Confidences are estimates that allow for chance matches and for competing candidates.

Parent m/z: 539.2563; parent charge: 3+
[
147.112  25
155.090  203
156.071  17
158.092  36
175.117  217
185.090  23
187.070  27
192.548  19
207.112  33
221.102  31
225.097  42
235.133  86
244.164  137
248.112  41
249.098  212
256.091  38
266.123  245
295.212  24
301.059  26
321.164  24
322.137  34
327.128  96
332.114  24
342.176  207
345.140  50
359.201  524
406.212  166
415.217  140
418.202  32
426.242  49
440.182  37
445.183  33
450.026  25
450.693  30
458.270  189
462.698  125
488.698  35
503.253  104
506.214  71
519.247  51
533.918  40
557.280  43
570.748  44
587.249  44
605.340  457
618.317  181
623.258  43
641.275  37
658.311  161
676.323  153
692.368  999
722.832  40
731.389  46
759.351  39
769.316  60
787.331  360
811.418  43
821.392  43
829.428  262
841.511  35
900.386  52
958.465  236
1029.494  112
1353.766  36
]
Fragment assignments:
- 692.368: y6
- 359.201: y3
- 605.340: y5
- 787.331: b7
- 829.428: y7
- 266.123: b2
- 958.465: y8
- 175.117: y1
- 249.098: b2-NH3
- 342.176: y3-NH3
- 458.270: y4
- 406.212: y7-H2O 2+
- 415.217: y7 2+
- 462.698: b8 2+
- 506.214: b9 2+
- 769.316: b7-H2O
- 570.748: b10-H2O 2+
- 587.249: b5
- 811.418: y7-H2O
- 225.097: int(HS)
- 248.112: b2-H2O
- 440.182: b4
- 158.092: y1-NH3
- 322.137: int(SSF)
- 185.090: int(PS)
Top hit: HQSSFAEHSFVPSR
Conf.: 99%
Chemical formula: C71H102N22O22
Theoretical neutral mass: 1614.7539 Da
Mass error: -4.2 ppm
Intensity explained: 68%
Backbone bonds with an ion: 10 of 13
Measured neutral mass: 1614.747 Da

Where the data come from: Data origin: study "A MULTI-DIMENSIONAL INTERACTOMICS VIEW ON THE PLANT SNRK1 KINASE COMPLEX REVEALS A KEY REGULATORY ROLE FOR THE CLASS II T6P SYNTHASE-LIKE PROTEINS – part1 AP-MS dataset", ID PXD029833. Origin (species): Arabidopsis thaliana. Proteins were cut into peptides with trypsin.